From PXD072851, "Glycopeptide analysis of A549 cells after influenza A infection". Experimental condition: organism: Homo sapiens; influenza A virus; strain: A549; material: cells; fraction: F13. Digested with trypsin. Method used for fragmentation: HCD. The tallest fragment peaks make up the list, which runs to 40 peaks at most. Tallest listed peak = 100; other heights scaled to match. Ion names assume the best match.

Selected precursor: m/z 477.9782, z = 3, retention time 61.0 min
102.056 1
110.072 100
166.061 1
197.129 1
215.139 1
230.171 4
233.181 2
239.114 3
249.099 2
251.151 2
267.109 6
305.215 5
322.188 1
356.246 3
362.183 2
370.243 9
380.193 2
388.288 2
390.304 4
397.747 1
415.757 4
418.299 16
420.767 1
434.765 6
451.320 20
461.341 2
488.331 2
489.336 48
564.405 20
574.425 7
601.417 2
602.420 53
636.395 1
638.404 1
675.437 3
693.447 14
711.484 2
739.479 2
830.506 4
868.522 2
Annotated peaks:
  451.320 y1
  564.405 y2
  693.447 y3
  830.506 y4
  415.757 y4^2+
  418.299 b1
  489.336 b2
  602.420 b3
  739.479 b4
  370.243 b4^2+
  868.522 b5
  434.765 b5^2+
  675.437 y3-18
  390.304 a1
  461.341 a2
  574.425 a3
  711.484 a4
  239.114 internal HE-28
  249.099 internal HE-18
  251.151 internal LH
  267.109 internal HE
  322.188 internal ALH
  362.183 internal LHE-18
  380.193 internal LHE
  102.056 immonium E
  110.072 immonium H
  305.215 tag ion
ID: (tmtpro)-LALHELK(tmtpro) - 99%
PTMs: a TMTpro tag on the N-terminus and a TMTpro tag on K7
Formula: C54[13C]14H116N12[15N]4O16
Precursor mass error: +1.5 ppm
Matched intensity: 94%
Cleavages seen: 6 of 6
Source protein: GTP:AMP phosphotransferase AK3, mitochondrial (AK3, Q9UIJ7)
Protein's organism: Homo sapiens